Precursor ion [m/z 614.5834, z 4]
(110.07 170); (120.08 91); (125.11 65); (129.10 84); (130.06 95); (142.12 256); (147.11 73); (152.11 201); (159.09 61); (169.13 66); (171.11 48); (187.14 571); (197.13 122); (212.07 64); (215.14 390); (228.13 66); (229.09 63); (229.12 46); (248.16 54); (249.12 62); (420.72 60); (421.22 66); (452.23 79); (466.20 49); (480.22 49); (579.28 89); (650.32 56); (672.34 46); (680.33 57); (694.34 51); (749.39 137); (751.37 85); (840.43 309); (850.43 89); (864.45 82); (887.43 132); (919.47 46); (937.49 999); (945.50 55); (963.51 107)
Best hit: LTIDNHVAVLTLNNPPAHTWTK
Chance of being right: 90%
Runners-up: none
PTMs: none
Calculated mass: 2454.3019 Da
Explained intensity: 69%
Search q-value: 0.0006
Identified fragments: 147.11 (y1), 248.16 (y2), 672.34 (y5), 840.43 (y7), 420.72 (y7²⁺), 937.49 (y8), 215.14 (b2), 694.34 (b6), 864.45 (b8), 963.51 (b9), 129.10 (y1-H2O), 919.47 (y8-H2O), 197.13 (b2-H2O), 945.50 (b9-H2O), 187.14 (a2), 171.11 (internal VA), 228.13 (internal LN), 229.09 (internal NN), 229.12 (internal ID), 466.20 (internal DNHV), 480.22 (internal IDNH), 110.07 (Imm-H), 159.09 (Imm-W), 421.22 (y7²⁺+i)

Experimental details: Proteins were digested with trypsin. The instrument was Q Exactive. The peak lists were processed by MaxQuant, which moves fragments of known charge to their 1+ m/z.